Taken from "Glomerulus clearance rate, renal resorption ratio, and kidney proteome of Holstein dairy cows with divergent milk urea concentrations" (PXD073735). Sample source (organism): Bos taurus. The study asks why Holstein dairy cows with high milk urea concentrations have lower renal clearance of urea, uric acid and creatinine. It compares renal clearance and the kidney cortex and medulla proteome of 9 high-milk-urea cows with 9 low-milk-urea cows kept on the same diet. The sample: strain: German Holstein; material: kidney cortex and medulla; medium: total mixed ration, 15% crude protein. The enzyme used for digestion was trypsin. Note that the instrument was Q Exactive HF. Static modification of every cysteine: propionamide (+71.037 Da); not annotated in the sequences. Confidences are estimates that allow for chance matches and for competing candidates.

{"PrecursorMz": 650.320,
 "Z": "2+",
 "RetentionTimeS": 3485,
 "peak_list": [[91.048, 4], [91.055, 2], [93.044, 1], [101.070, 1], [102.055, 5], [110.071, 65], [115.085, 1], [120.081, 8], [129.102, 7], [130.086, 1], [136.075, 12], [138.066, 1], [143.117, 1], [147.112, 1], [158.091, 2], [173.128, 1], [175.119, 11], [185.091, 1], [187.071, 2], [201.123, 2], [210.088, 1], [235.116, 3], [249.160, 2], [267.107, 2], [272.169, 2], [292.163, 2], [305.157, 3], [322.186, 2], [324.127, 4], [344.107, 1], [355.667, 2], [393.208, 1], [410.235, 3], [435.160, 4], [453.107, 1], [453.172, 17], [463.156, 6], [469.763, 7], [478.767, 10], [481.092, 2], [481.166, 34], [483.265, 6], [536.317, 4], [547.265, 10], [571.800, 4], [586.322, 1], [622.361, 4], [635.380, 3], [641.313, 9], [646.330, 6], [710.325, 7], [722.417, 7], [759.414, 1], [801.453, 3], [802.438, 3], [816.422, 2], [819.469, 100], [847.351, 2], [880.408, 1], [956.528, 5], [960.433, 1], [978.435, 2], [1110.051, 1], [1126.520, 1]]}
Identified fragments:
  175.12 y1+
  322.19 y2+
  536.32 y4+
  635.38 y5+
  722.42 y6+
  819.47 y7+
  410.24 y7++
  956.53 y8+
  478.77 y8++
  571.80 y10++
  344.11 b3+
  481.17 b4+
  158.09 y1-NH3+
  305.16 y2-NH3+
  801.45 y7-H2O+
  802.44 y7-NH3+
  469.76 y8-H2O++
  463.16 b4-H2O+
  324.13 b6-H2O++
  847.35 b8-H2O+
  960.43 b9-H2O+
  187.07 a2+
  453.17 a4+
  641.31 precursor-H2O++
  173.13 int VT-CO
  185.09 int PS
  201.12 int VT
  235.12 int HP
  267.11 int EH
  102.06 imm(E)
  110.07 imm(H)
  120.08 imm(F)
Best hit: [+27.9949]-EGEHPSVTLFR, 85%
PTMs: formylation on the N-terminus; Molecular formula: C57H86N16O19; Monoisotopic mass: 1298.6255 Da; Intensity explained: 78%; Cleavages seen: 8 of 10; Observed mass: 1298.625 Da